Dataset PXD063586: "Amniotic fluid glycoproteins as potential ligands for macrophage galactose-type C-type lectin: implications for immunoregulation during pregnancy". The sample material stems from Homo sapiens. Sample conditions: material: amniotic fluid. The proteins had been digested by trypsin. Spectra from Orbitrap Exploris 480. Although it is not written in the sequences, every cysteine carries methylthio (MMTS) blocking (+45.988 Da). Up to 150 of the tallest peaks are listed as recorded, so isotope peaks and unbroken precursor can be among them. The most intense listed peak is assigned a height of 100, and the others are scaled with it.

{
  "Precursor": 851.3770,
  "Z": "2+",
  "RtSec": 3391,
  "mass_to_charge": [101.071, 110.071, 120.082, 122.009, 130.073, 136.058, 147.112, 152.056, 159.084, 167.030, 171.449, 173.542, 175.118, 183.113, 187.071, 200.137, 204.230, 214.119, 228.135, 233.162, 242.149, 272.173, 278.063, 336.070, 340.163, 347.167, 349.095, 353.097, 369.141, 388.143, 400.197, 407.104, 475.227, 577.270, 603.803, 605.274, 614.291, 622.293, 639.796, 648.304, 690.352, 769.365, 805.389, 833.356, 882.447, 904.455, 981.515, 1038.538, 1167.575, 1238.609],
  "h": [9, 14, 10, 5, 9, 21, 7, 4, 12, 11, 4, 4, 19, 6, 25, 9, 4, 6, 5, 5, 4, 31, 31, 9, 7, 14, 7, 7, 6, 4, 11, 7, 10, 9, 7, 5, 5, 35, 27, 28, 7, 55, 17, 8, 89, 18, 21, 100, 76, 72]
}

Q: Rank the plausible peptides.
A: GECQAEGVLFFQGDR
Assignment confidence: 90%
Close rivals: none close

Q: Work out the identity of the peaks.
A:
175.118 → y1
347.167 → y3
475.227 → y4
622.293 → y5
769.365 → y6
882.447 → y7
981.515 → y8
1038.538 → y9
1167.575 → y10
1238.609 → y11
187.071 → b2
336.070 → b3
605.274 → y5-NH3
278.063 → internal CQ
407.104 → internal ECQ
101.071 → immonium Q
120.082 → immonium F

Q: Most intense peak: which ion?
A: The ion at m/z 1038.538 is y9, corresponding to the last 9 residues (GVLFFQGDR), charge 1+.